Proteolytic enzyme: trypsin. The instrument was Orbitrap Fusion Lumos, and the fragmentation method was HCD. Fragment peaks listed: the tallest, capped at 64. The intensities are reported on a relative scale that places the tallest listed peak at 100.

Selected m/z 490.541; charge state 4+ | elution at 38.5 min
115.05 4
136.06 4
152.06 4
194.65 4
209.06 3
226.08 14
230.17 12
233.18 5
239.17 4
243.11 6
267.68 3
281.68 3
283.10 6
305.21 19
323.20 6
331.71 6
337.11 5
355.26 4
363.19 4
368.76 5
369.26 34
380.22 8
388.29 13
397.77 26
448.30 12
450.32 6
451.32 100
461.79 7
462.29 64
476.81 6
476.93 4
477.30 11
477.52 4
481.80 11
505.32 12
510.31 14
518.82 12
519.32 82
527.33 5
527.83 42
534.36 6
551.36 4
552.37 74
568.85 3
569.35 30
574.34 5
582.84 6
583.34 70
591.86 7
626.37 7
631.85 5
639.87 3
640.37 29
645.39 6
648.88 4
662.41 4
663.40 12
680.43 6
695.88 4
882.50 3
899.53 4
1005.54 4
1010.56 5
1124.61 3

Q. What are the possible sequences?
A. (+304.21)-K(+304.21)GEGGQNQTK(+304.21)
ID confidence: 99%

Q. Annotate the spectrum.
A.
internal-GG 115.05
internal-QN 243.11
y2-H2O++ 267.68
intact tag 305.21
y3-H2O++ 331.71
b1++ 369.26
b2++ 397.77
y1+ 451.32
b3++ 462.29
b4-H2O++ 481.80
b5-H2O++ 510.31
b5++ 519.32
y2-H2O+ 534.36
y2+ 552.37
b6-H2O++ 574.34
b6++ 583.34
b7-NH3++ 631.85
b7++ 640.37
y3-H2O+ 662.41
y3-NH3+ 663.40
y3+ 680.43
b8-NH3++ 695.88

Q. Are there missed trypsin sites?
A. 1 left uncut: after K1.

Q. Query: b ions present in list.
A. b1, b2, b3, b5, b6 and b7.